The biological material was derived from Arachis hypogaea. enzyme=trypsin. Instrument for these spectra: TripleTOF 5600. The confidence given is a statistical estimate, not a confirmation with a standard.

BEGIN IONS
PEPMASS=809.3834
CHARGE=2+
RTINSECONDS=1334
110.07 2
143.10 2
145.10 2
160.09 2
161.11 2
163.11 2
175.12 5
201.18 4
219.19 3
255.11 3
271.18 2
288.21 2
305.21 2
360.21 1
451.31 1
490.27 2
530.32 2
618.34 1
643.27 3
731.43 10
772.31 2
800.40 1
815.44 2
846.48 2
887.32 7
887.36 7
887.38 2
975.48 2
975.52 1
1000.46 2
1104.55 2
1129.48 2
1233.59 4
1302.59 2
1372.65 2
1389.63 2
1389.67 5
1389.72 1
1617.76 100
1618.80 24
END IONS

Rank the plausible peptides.
[Acetyl]-ADREEEDLQMAIR
Match probability: 99%
Other possibilities: none found

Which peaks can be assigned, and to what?
y1 = 175.12; y2-NH3 = 271.18; y2 = 288.21; y4 = 490.27; y5 = 618.34; b5 = 643.27; y6 = 731.43; b6 = 772.31; y8 = 975.48; y9 = 1104.55; y10 = 1233.59; y11-NH3 = 1372.65; y11 = 1389.67; p = 1617.76

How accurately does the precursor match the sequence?
With a calculated m/z of 809.3805, the error comes to +3.6 ppm.

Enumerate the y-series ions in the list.
y1, y2, y4, y5, y6, y8, y9, y10 and y11.